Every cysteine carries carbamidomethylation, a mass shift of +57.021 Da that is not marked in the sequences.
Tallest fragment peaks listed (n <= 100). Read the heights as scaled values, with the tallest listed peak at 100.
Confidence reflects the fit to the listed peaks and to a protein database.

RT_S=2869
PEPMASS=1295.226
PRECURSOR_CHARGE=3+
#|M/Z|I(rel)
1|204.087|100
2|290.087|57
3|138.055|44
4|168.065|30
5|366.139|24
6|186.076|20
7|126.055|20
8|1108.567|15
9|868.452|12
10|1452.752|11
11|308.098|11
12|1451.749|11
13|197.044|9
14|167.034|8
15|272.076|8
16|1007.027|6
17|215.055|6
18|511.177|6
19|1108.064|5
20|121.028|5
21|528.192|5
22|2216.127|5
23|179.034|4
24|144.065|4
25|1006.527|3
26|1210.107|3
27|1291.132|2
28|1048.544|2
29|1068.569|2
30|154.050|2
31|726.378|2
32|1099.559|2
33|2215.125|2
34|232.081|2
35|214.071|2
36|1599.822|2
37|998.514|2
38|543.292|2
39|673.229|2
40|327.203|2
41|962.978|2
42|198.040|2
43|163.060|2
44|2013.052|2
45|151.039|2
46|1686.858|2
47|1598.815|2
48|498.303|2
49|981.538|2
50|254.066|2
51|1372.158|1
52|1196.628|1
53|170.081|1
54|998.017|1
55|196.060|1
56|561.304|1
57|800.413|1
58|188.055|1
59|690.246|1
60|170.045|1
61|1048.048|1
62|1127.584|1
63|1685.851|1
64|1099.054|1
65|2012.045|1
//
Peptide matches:
#1 VN(HexNAc3Hex4NeuGc2)LSFPSAQSLPASDTHLK (confidence 0.90)
Elemental formula: C159H255N29O82
Monoisotopic mass: 3882.6675 Da
Explained intensity: 75%
Backbone bonds with an ion: 8 of 18
Protein: Pregnancy zone protein (Pzp, Q61838)
Organism: Mus musculus
Measured neutral mass: 3882.656 Da
Order not fixed by the main ion series: V1-L3, P6-A8, P12-D15, T16-K19
Assigned peaks:
* 498.303 = y4
* 868.452 = y8
* 981.538 = y9
* 1068.569 = y10
* 1196.628 = y11
* 1451.749 = y14
* 726.378 = y14^2
* 1598.815 = y15
* 1685.851 = y16
* 327.203 = b3
* 561.304 = b5
* 543.292 = b5-H2O
* 138.055 = HexNAc fragment oxonium
* 144.065 = HexNAc fragment oxonium
* 168.065 = HexNAc-2H2O oxonium
* 186.076 = HexNAc-H2O oxonium
* 204.087 = HexNAc oxonium
* 290.087 = NeuGc-H2O oxonium
* 308.098 = NeuGc oxonium
* 366.139 = HexHexNAc oxonium
* 528.192 = Hex2HexNAc oxonium
* 1006.527 = Y0^2
* 1108.064 = Y1^2
* 2012.045 = Y0
* 2215.125 = Y1
* 1007.027 = Y0^2 13C
* 1452.752 = y14 13C
* 1599.822 = y15 13C
* 1686.858 = y16 13C
* 2013.052 = Y0 13C
* 2216.127 = Y1 13C

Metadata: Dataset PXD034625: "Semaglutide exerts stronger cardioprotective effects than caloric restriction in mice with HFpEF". The origin of the sample is Mus musculus. Sample conditions: material: blood plasma. The peptides come from proteins digested with trypsin. Fragmentation was carried out by HCD.